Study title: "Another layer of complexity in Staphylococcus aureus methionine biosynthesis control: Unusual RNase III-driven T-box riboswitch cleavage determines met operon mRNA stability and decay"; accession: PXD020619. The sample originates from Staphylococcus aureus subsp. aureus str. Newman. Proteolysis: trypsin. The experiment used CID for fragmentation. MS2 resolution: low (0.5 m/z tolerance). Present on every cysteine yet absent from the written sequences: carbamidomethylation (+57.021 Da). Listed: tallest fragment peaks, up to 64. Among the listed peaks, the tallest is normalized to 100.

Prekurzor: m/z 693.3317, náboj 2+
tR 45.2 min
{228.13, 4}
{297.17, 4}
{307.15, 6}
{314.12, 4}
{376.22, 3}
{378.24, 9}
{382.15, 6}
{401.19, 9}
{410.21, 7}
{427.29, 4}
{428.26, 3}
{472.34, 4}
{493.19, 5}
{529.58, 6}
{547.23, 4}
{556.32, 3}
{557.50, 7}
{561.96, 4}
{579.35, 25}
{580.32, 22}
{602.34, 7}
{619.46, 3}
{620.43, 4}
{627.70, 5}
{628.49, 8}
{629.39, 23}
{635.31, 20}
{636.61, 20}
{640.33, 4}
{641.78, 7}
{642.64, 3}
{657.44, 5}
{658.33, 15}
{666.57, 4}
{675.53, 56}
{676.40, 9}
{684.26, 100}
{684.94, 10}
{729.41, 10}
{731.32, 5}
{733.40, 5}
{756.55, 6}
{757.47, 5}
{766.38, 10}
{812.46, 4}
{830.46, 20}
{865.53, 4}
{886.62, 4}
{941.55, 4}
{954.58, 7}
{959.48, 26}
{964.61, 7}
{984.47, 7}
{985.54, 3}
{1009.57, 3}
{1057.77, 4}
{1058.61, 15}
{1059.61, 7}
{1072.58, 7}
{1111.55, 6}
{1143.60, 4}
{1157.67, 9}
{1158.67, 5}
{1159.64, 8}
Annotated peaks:
| m/z | ion |
|---|---|
| 428.26 | y3 |
| 658.33 | y5 |
| 729.41 | y6 |
| 830.46 | y7 |
| 959.48 | y8 |
| 1143.60 | y10 |
| 427.29 | b4 |
| 556.32 | b5 |
| 657.44 | b6 |
| 629.39 | y11++ or a6 |
| 684.26 | precursor-H2O++ |
Peptide: QNAIETATENER[Label:13C(6)15N(4)]
Certainty: 99%
Runners-up: none close
PTMs: a heavy SILAC label on R12
Chemical formula: C48[13C]6H90N14[15N]4O24
Precursor error: +2.2 ppm
Intensity explained: 34%
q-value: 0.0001
Protein: TelA-like protein SAV1406 (SAV1406, P60107)
Protein positions: 306-317
Organism: Staphylococcus aureus
Stretches of unproven order: Q1-N2, A3-I4, T8-E9, N10-R12